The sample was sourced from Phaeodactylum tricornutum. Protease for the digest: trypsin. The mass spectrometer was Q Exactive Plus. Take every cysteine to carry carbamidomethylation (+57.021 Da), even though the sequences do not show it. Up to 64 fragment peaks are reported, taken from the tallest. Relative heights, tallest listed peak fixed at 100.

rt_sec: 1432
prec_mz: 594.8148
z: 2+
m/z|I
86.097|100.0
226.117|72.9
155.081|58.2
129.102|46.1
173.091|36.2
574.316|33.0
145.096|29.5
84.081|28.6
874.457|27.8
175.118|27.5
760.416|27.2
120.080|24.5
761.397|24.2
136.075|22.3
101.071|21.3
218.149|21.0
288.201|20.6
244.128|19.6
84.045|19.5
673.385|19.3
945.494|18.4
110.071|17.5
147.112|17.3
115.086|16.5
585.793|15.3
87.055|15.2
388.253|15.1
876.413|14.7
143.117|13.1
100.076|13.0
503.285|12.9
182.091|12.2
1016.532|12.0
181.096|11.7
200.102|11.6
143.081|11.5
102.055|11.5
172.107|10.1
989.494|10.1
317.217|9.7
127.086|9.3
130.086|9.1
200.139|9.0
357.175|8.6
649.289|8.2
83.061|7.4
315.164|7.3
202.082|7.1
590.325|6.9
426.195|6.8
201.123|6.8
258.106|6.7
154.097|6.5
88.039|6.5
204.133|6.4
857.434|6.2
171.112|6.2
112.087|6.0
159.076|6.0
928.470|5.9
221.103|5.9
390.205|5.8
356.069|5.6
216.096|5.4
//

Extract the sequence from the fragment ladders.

Precursor record: m/z 594.8148 | charge 2+ | neutral mass 1187.615 Da.

y ladder, read from the C-terminal end, beginning with water plus a proton (19.018):
y1 147.112: +128.094 = K
y2 218.149: +71.037 = A
y3 317.217: +99.068 = V
y4 388.253: +71.036 = A
y5 503.285: +115.032 = D
y6 574.316: +71.031 = A
y7 673.385: +99.069 = V
y8 760.416: +87.031 = S
y9 874.457: +114.041 = N
y10 945.494: +71.037 = A
y11 1016.532: +71.038 = A
MH+ - last y ion: 172.09 = a gap, perhaps A + T

b fragments, read from the N-terminus, starting with one proton (1.007):
b2 173.091: +172.084 = a gap, perhaps A + T
b3 244.128: +71.037 = A
b4 315.164: +71.036 = A

From these steps alone: {172.084}AANSVADAVAK.

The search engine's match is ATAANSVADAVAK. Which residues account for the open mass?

172.084 = AT (calculated 172.085)
The whole peptide comes to 1187.615 Da, against 1187.615 measured.

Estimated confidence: 0.99
Annotated peaks: 147.112 -> y1, 218.149 -> y2, 317.217 -> y3, 388.253 -> y4, 503.285 -> y5, 574.316 -> y6, 673.385 -> y7, 760.416 -> y8, 874.457 -> y9, 945.494 -> y10, 1016.532 -> y11, 173.091 -> b2, 244.128 -> b3, 315.164 -> b4, 129.102 -> y1-H2O, 130.086 -> y1-NH3, 200.139 -> y2-H2O, 201.123 -> y2-NH3, 857.434 -> y9-NH3, 928.470 -> y10-NH3, 155.081 -> b2-H2O, 226.117 -> b3-H2O, 145.096 -> a2, 115.086 -> internal AA-CO, 143.081 -> internal AA, 143.117 -> internal VA-CO, 171.112 -> internal VA, 202.082 -> internal NS, 258.106 -> internal ADA, 357.175 -> internal VADA, 84.081 -> imm(K-NH3), 87.055 -> imm(N), 88.039 -> imm(D)